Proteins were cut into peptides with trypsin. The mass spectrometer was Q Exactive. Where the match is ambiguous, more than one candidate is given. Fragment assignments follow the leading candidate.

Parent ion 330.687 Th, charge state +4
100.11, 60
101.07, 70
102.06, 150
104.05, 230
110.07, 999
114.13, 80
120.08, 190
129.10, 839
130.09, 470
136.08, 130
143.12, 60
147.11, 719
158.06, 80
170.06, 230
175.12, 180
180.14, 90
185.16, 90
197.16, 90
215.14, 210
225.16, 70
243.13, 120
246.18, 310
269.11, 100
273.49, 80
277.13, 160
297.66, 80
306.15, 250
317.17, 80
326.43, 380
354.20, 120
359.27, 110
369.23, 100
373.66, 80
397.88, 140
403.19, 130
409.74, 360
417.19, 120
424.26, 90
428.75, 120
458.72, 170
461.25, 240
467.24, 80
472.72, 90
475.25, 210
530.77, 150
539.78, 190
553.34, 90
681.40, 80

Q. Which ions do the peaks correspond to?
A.
mz,ion
147.11,y1
246.18,y2
359.27,y3
180.14,y3^2+
553.34,y5
681.40,y6
409.74,y7^2+
273.49,y7^3+
475.25,y8^2+
317.17,y8^3+
539.78,y9^2+
397.88,y10^3+
129.10,y1-H2O
130.09,y1-NH3
530.77,y9-H2O^2+
225.16,b2-NH3
354.20,b3-NH3
472.72,b8-NH3^2+
326.43,p-NH3^4+
215.14,int LE-CO
243.13,int LE
269.11,int MH
101.07,imm. Q
102.06,imm. E
104.05,imm. M
110.07,imm. H

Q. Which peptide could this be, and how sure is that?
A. KLEMHQGHLVK
Assignment confidence: very strong, 99%

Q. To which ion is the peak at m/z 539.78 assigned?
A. For m/z 539.78, the assignment is y9^2+: the last 9 residues (EMHQGHLVK), charge 2+.

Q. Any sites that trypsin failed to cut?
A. No cut occurred after K1, so the count is 1.

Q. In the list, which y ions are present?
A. y1, y2, y3, y5, y6, y7, y8, y9 and y10.